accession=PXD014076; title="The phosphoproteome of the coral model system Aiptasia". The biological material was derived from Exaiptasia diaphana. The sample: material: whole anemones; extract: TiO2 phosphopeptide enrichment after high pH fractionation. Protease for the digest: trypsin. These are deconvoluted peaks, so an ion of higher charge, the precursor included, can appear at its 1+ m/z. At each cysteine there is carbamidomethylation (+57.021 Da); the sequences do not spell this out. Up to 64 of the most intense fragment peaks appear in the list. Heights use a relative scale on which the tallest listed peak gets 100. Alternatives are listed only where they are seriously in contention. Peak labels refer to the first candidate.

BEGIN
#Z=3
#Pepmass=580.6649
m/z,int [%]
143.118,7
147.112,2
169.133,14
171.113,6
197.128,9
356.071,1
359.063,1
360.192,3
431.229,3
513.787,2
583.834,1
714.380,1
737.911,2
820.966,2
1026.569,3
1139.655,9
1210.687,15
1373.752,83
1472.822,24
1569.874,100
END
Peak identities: 147.112 = y1 +K, 714.380 = y6, 1026.569 = y9 +GVR, 513.787 = y9^2, 1139.655 = y10 +I, 1210.687 = y11 +A, 1373.752 = y12 +Y, 1472.822 = y13 +V, 1569.874 = y14 +P, 820.966 = y15^2 +A, 171.113 = b2 +VA, 143.118 = a2, 169.133 = int. PV-28, 197.128 = int. PV, 360.192 = int. PVY, 431.229 = int. APVY
Shortlist:
#1 VAPVYAIGVRPNVQEK [99%]
Modified residues: none
Molecular formula: C79H130N22O22
Error: -0.1 ppm
Bond coverage: 9 of 15
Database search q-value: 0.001
Source protein: Uncharacterized protein (A0A913YK56)
Taxon: Exaiptasia diaphana
Precursor neutral mass: 1738.973 Da